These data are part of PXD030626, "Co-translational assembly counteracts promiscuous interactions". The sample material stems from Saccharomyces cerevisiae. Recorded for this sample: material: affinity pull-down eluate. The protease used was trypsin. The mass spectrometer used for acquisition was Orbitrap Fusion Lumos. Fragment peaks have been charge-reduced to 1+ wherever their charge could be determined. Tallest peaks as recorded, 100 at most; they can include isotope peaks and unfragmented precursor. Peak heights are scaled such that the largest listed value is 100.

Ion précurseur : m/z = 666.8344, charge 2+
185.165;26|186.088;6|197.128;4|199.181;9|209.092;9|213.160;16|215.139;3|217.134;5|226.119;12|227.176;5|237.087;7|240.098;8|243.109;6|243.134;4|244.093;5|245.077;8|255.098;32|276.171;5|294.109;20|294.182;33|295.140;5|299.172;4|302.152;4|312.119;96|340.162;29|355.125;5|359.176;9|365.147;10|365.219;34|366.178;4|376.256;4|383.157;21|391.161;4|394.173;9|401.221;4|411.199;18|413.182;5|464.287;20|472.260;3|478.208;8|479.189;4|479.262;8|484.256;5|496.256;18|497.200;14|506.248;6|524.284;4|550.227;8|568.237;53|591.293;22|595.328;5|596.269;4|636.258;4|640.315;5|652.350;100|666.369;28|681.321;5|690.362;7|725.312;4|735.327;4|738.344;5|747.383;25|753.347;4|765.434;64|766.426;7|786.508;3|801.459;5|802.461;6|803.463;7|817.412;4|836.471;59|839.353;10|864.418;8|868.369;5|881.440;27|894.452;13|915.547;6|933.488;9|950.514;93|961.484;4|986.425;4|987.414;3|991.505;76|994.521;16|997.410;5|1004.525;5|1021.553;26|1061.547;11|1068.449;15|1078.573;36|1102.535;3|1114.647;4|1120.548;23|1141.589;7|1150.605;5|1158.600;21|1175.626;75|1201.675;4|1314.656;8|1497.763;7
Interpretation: [Formyl]-EPGANAIGMVAFK 90%
PTMs: formylation on the N-terminus | Formula: C59H93N15O18S | Monoisotopic mass: 1331.6544 Da | Precursor mass error: -0.1 ppm | Cleavages seen: 11 of 12 | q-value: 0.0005 | Protein match: Acetyl-CoA carboxylase (ACC1, Q00955) | Residues: 1556-1568 | Protein's organism: Saccharomyces cerevisiae | Precursor neutral mass: 1331.654 Da | Order not fixed by the main ion series: F12-K13
Fragment ions:
y6 652.350
b3 312.119
y9 950.514
y12 1175.626
y7 765.434
y8 836.471
b6 568.237
y11 1078.573
y3 365.219
y2 294.182
b2 255.098
int. PGAN 340.162
y10 1021.553
b4 383.157
y12-NH3 1158.600
b3-H2O 294.109
y4 464.287
int. PGANA 411.199
b5 497.200
int. PGA 226.119
y11-NH3 1061.547
b4-H2O 365.147
int. GMVA 359.176
y9-NH3 933.488
b6-H2O 550.227
b2-H2O 237.087
int. GAN 243.109
int. AN 186.088
y2-H2O 276.171
b8 738.344
y10-NH3 1004.525
b7 681.321
y5 595.328
int. IGM 302.152
int. NAI 299.172
int. IGMV 401.221
int. PGANAI 524.284
b5-H2O 479.189